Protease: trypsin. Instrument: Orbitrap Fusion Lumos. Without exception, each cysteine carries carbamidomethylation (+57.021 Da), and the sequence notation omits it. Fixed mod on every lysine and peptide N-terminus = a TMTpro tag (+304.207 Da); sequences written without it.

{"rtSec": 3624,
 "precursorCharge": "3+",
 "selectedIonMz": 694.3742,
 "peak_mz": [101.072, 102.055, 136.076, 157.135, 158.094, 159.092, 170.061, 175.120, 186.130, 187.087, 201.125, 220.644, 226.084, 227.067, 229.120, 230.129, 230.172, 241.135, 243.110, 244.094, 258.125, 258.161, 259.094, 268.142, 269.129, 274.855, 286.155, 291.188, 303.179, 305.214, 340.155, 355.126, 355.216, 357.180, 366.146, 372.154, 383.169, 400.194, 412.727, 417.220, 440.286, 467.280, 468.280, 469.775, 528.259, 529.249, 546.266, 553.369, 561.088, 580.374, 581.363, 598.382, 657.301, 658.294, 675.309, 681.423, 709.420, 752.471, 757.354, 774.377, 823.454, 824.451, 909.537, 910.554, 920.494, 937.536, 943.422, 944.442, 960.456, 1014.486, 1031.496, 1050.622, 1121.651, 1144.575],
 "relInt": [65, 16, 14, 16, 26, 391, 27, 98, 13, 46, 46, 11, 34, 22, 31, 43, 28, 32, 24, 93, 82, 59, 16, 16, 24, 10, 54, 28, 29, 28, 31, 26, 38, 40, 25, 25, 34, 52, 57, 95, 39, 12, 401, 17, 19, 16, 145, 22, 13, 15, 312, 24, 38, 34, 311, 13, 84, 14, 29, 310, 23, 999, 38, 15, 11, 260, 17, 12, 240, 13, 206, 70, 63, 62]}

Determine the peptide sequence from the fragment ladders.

The precursor has m/z 694.3742 and charge 3+, which gives a neutral mass of 2080.101 Da.

The y-ion series, read from the C-terminus, with a start of 19.018 (water plus a proton):
y1 175.120: +156.102 = R
y2 303.179: +128.059 = Q
y3 417.220: +114.041 = N
y4 546.266: +129.046 = E
y5 675.309: +129.043 = E
y6 774.377: +99.068 = V
y7 960.456: +186.079 = W
y8 1031.496: +71.040 = A
y9 1144.575: +113.079 = L/I
Intact peptide (MH+) less the final y ion: 936.53 = a gap, left open

b series, read from the N-terminus, starting from a proton (1.007):
b1 468.280: +467.273 = Y with the terminal +304.21
b2 581.363: +113.083 = L/I
b3 709.420: +128.057 = Q
b4 824.451: +115.031 = D
b5 937.536: +113.085 = L/I
b6 1050.622: +113.086 = L/I
b7 1121.651: +71.029 = A

Peptide: YLQDLLAWVEENQR | calculated mass: 2080.091 Da. The mass differences alone cannot distinguish L from I.

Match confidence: 0.99
Peak labels:
  175.12 y1
  303.18 y2
  417.22 y3
  546.27 y4
  675.31 y5
  774.38 y6
  960.46 y7
  1031.50 y8
  1144.58 y9
  468.28 b1
  581.36 b2
  709.42 b3
  824.45 b4
  937.54 b5
  1050.62 b6
  1121.65 b7
  158.09 y1-NH3
  286.16 y2-NH3
  400.19 y3-NH3
  528.26 y4-H2O
  657.30 y5-H2O
  757.35 y6-NH3
  440.29 a1
  553.37 a2
  681.42 a3
  909.54 a5
  201.13 int. DL-CO
  229.12 int. DL
  230.13 int. AW-CO
  243.11 int. NQ
  244.09 int. QD
  258.13 int. AW
  259.09 int. EE
  357.18 int. LQD
  372.15 int. ENQ
  101.07 imm. Q
  102.06 imm. E
  136.08 imm. Y
  159.09 imm. W
  305.21 intact tag